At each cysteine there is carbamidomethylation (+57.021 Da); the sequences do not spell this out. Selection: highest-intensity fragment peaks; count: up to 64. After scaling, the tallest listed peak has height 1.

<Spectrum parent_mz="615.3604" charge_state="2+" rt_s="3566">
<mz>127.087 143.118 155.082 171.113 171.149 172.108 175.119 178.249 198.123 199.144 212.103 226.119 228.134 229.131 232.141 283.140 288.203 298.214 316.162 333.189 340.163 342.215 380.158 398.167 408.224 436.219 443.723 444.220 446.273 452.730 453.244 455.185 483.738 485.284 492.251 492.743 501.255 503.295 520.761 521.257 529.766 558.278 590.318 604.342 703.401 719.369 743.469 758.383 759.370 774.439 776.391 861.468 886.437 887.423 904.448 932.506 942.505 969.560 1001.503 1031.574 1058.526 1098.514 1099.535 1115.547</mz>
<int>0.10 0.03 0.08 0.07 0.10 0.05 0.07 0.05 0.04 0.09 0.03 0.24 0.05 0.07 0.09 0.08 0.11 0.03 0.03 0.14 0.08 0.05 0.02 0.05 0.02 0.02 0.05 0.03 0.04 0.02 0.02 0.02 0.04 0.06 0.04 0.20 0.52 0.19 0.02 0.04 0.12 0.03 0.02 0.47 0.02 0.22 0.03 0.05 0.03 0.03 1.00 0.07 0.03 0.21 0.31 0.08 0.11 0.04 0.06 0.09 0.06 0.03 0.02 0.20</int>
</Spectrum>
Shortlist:
1. VVVASAIDNLTK, probability 0.90
Calculated mass: 1228.7027 Da; Intensity explained: 8%; Precursor neutral mass: 1228.706 Da; Order not fixed by the main ion series: D8-K12
Assignments: 171.149: a(2); 199.144: b(2); 298.214: b(3); 590.318: y(5); 703.401: y(6); 774.439: y(7); 861.468: y(8); 932.506: y(9); 1031.574: y(10)

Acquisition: Biological source: Moorella thermoacetica ATCC 39073. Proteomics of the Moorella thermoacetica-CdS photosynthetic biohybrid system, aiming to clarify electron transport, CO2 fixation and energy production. The proteins were cleaved with trypsin. The mass spectrometer used was Orbitrap Fusion Lumos, with HCD as the fragmentation method.